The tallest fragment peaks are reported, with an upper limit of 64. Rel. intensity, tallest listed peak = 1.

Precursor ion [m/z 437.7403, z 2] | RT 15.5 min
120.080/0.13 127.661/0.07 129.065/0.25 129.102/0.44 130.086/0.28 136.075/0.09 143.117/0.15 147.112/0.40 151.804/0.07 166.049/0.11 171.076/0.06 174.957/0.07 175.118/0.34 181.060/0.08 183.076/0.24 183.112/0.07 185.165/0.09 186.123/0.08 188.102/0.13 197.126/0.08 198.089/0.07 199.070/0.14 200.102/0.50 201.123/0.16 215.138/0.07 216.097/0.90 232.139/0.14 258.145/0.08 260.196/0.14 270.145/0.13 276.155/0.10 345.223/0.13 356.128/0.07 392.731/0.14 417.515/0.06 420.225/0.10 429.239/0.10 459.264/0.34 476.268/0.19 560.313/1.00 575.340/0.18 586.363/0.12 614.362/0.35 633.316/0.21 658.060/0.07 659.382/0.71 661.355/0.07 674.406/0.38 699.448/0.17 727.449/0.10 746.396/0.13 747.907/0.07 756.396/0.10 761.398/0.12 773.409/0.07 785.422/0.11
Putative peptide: TNVTNIGR
Assignment confidence: 99%
Modifications: none
Calculated mass: 873.4668 Da
Share of listed intensity explained: 37%
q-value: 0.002
Protein: Clc-like protein (nsy-4, Q9N419)
Taxon: Caenorhabditis elegans
Order not shown by the fragments: T1-N2
Fragment annotation: y1 (175.118), y2 (232.139), y3 (345.223), y4 (459.264), y5 (560.313), y6 (659.382), b2 (216.097), y7-NH3 (756.396), b2-H2O (198.089), b2-NH3 (199.070), a2 (188.102)

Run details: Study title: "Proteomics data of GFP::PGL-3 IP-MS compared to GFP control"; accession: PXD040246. Sample species: Caenorhabditis elegans. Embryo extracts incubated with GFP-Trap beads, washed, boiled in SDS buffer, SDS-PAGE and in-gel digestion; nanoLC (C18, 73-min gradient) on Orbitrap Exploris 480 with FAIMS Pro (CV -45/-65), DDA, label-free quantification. Recorded for this sample: material: embryos; treatment: heat stress (26 °C); extract: GFP-Trap immunoprecipitation. Digestion of the proteins employed trypsin. Instrument and fragmentation method: Orbitrap Exploris 480, HCD.